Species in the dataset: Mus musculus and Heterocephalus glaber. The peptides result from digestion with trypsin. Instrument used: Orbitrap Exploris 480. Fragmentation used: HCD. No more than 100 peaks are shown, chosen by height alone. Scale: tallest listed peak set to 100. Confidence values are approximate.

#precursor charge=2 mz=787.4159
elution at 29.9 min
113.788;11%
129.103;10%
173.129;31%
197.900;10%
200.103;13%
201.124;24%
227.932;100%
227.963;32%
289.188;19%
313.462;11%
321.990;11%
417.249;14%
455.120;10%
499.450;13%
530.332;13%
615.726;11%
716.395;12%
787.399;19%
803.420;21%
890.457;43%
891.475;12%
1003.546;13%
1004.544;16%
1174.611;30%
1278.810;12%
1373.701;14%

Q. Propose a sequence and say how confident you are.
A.
- TVAQGNLSSADLQAAK | 99%

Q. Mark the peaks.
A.
  890.457 y(9)
  173.129 a(2)
  1174.611 y(12)
  201.124 b(2)
  289.188 y(3)
  1004.544 y(10) iso1
  1373.701 y(14)
  417.249 y(4)
  200.103 internal AQ
  1003.546 y(10)
  530.332 y(5)
  716.395 y(7)
  129.103 y(1)-H2O

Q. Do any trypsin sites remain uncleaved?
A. None.

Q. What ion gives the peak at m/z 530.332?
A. The m/z 530.332 peak is y(5), meaning the last 5 residues (LQAAK), charge 1+.

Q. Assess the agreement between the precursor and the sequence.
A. +4.1 ppm, based on a calculated m/z of 787.4127.

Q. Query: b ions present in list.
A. b2.